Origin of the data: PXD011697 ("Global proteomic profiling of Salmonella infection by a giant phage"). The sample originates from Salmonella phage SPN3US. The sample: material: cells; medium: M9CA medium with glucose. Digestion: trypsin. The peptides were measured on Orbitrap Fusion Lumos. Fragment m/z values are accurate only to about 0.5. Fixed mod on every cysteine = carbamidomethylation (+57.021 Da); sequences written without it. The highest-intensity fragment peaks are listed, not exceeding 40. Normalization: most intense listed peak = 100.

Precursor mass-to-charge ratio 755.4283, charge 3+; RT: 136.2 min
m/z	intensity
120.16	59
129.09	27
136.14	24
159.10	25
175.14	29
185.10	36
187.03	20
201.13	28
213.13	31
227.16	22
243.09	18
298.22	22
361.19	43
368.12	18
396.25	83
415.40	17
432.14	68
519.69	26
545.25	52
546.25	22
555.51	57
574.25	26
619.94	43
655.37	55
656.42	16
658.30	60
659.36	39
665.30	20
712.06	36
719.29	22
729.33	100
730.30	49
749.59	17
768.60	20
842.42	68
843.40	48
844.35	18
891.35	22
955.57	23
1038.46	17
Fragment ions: y1 +R 175.14, y3 +SV 361.19, y4 +A 432.14, y5 +L 545.25, y6 +L 658.30, y7 +A 729.33, y8 +L 842.42, y9 +L 955.57, b4 396.25, b7 +PAT 665.30, b9 +PE 891.35, b10 +F 1038.46, b10 2+ 519.69, b11 2+ +A 555.51, b12 2+ +E 619.94, b13 2+ +A 655.37, b14 2+ +L 712.06, b15 2+ +L 768.60, a4 368.12, precursor-H2O 3+ 749.59, imm. F 120.16, y7 isotope 730.30, y8 isotope 843.40
Putative peptide: APQVPATPEFAEALLALLASVR (99%)
PTMs: none
Elemental formula: C104H170N26O30
Calculated monoisotopic mass: 2263.2576 Da
Error: +2.4 ppm
Matched intensity: 71%
Cleavages seen: 14 of 21
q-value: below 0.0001
Measured neutral mass: 2263.263 Da
Order not fixed by the main ion series: A1-V4, P5-T7, P8-E9, S20-V21